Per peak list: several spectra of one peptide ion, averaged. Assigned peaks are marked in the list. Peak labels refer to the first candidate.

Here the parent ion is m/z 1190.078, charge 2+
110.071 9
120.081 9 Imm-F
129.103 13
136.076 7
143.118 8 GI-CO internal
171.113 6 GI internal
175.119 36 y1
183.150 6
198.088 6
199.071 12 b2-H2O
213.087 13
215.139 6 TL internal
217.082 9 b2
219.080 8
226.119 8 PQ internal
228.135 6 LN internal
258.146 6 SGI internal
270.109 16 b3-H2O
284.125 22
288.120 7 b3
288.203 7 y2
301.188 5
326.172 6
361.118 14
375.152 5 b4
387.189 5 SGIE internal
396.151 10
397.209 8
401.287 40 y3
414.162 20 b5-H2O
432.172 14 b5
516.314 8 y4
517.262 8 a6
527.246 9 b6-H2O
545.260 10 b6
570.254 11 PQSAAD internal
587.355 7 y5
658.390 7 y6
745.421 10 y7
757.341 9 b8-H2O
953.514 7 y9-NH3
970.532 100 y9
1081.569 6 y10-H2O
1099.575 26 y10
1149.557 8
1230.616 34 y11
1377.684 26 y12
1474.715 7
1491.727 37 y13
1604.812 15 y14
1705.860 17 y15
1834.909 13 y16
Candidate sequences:
- DTASGIETLNFMEPQSAADLIR, probability 0.99
PTMs: none; Formula: C101H163N27O37S; Protein: Flagellar motor switch protein FliG (fliG, P0ABZ1); Residues: 102-123

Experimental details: The sample is from Escherichia coli. Precursor fragmentation: HCD.